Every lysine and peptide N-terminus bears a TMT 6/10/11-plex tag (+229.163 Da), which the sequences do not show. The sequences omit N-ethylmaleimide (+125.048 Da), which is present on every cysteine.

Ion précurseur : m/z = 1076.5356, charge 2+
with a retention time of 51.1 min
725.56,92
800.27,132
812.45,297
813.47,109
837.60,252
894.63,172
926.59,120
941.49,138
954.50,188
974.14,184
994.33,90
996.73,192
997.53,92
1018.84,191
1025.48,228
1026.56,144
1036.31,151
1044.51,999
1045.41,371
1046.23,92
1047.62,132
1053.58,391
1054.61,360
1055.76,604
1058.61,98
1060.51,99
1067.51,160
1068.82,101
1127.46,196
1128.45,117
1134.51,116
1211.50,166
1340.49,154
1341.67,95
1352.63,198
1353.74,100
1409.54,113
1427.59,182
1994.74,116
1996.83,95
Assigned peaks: {"y8": 812.45, "y9 +E": 941.49, "y11 +GE": 1127.46, "y14 +PGA": 1352.63, "b5": 800.27, "b7 +PG": 954.50, "b8 +A": 1025.48, "b10 +GE": 1211.50, "b11 +E": 1340.49, "b12 +S": 1427.59, "b12-H2O or y15": 1409.54, "parent-H2O++": 1067.51, "y8 M+1": 813.47, "b8 M+1": 1026.56, "y11 M+1": 1128.45, "b11 M+1": 1341.67, "y14 M+1": 1353.74}
First choice: GLCS[Formyl]GPGAGEESPAATLPR
Reliability: 35%

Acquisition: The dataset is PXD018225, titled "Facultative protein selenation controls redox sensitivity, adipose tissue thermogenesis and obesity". The sample derives from Mus musculus. Proteins were digested with trypsin. The measurements used LTQ Orbitrap Velos as the mass spectrometer and CID for fragmentation. Fragments were measured at unit resolution, so match them within 0.5 m/z.